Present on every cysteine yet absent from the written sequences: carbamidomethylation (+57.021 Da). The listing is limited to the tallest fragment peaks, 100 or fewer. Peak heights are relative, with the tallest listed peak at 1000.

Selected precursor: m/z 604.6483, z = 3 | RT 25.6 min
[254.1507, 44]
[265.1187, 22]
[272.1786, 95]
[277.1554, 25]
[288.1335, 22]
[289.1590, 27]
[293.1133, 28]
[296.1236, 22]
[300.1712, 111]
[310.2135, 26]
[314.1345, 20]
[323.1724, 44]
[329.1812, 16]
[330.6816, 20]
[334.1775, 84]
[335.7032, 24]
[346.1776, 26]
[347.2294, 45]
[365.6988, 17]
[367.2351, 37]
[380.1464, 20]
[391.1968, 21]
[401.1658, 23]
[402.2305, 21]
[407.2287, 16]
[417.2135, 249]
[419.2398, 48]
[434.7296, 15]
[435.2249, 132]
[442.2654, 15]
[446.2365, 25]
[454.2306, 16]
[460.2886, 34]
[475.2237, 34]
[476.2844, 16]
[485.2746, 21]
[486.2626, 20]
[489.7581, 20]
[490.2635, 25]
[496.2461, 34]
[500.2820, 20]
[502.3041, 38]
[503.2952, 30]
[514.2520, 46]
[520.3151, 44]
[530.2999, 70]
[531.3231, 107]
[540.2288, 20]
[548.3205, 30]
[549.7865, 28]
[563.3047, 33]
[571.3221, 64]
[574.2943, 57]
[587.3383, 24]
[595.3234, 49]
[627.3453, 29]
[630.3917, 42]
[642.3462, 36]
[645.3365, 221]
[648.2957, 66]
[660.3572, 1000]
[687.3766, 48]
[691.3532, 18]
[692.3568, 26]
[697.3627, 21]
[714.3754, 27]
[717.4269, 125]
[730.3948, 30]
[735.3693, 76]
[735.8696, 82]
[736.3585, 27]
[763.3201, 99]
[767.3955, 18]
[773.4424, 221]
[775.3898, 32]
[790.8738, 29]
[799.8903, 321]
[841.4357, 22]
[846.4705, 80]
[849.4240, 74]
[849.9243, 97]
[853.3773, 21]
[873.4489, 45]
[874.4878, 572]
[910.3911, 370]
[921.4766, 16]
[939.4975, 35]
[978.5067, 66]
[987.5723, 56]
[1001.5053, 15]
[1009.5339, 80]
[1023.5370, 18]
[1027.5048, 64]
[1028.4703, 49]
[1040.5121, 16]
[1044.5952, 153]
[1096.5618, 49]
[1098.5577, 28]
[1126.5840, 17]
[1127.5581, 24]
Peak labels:
- y3, 419.2398
- y5, 645.3365
- y5++, 323.1724
- y7, 873.4489
- y9, 1001.5053
- y10, 1098.5577
- y10++, 549.7865
- b4, 329.1812
- b5, 442.2654
- b8, 714.3754
- b11, 939.4975
- b3-H2O, 254.1507
- b8-NH3, 697.3627
- b11-H2O, 921.4766
Peptide: TAVGITGNPGAVEPEPFR [probable]
Modifications: none
Intensity explained: 9%
Bond coverage: 7 of 17
Source protein: Phospho-2-dehydro-3-deoxyheptonate aldolase (aroF, Q1CZH7)
Species: Myxococcus xanthus
Measured neutral mass: 1810.923 Da
Order taken from the database: T1-G4, T6-N8, G10-A11, V12-E13, P14-E15, P16-R18
Probable second peptide in the scan: LWFDSDAEAR, 2+, precursor 605.28. Ions: b2 300.1712, y4 446.2365, y6 648.2957, y7 763.3201, y8 910.3911

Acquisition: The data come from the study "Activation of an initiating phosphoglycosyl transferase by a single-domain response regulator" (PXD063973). The material is from Myxococcus xanthus DK 1622. Recorded for this sample: strain: DK1622 background; material: cells. The protein sample was treated with trypsin for digestion. The instrument in this experiment was Orbitrap Exploris 480; ions were fragmented by HCD.